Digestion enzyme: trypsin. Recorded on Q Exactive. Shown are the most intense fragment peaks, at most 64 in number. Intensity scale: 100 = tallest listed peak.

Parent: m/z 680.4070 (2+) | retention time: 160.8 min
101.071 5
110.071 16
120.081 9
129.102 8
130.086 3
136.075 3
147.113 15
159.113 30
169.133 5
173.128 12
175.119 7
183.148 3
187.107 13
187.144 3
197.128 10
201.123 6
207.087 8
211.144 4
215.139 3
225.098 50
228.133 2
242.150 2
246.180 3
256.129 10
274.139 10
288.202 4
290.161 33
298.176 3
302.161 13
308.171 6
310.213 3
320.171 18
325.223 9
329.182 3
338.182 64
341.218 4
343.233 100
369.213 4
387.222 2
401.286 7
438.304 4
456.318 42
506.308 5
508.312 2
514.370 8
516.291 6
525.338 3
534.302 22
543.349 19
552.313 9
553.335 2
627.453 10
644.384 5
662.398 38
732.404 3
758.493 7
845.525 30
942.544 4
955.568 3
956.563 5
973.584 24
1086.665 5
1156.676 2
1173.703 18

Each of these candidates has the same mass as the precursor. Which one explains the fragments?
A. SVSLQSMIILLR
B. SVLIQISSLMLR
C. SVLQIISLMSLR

The answer is SVSLQSMIILLR, option A.

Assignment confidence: confident
Assigned peaks:
ion	m/z
y7	845.53
a2	159.11
y8	973.58
y10	1173.70
b2	187.11
y5	627.45
b3-H2O	256.13
b3	274.14
y4	514.37
y6	758.49
y1	175.12
y3	401.29
y9	1086.67
y8-NH3	956.56
imm(Q)	101.07
y2	288.20
b4-H2O	369.21
internal-SLQ	329.18
y8-H2O	955.57
y10-NH3	1156.68
b4	387.22